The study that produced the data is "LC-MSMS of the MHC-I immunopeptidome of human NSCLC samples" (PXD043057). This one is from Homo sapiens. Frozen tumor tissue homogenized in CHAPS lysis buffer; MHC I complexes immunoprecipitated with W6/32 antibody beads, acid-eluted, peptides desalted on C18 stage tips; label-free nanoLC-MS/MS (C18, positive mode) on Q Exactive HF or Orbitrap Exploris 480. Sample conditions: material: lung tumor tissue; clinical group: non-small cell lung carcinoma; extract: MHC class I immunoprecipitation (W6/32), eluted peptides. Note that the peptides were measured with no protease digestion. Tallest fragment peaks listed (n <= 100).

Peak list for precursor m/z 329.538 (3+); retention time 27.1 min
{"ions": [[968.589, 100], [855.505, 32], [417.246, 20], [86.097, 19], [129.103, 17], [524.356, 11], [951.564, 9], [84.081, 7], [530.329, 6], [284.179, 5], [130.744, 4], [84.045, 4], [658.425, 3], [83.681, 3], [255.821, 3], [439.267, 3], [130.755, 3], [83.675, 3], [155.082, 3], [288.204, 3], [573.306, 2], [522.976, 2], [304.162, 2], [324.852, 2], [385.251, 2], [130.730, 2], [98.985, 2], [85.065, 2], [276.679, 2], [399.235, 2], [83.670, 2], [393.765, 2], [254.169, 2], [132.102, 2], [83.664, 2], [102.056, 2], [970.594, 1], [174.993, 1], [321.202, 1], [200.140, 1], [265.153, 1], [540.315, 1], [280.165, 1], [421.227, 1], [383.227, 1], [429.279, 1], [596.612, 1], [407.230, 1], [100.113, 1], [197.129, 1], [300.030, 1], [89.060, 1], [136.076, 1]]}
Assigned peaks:
| m/z | ion |
|---|---|
| 132.102 | y1 +L |
| 288.204 | y2 +R |
| 417.246 | y3 +E |
| 530.329 | y4 +I |
| 658.425 | y5 +K |
| 393.765 | y6²⁺ +K |
| 429.279 | y7²⁺ +A |
| 855.505 | b7 |
| 399.235 | y3-H2O |
| 321.202 | y5-NH3²⁺ |
| 385.251 | y6-NH3²⁺ |
| 439.267 | b4-H2O |
| 276.679 | b5-H2O²⁺ |
| 102.056 | a1 |
| 84.045 | imm. E-H2O |
| 84.081 | imm. K-NH3 |
| 86.097 | imm. L/I |
Peptide candidates:
1) EAKKIERL (confidence 99%)
Modified residues: none
Molecular formula: C43H79N13O13
Calculated monoisotopic mass: 985.5920 Da
Intensity explained: 36%
Cleavages seen: 7 of 7
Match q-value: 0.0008
Protein's organism: Homo sapiens
Neutral mass: 985.592 Da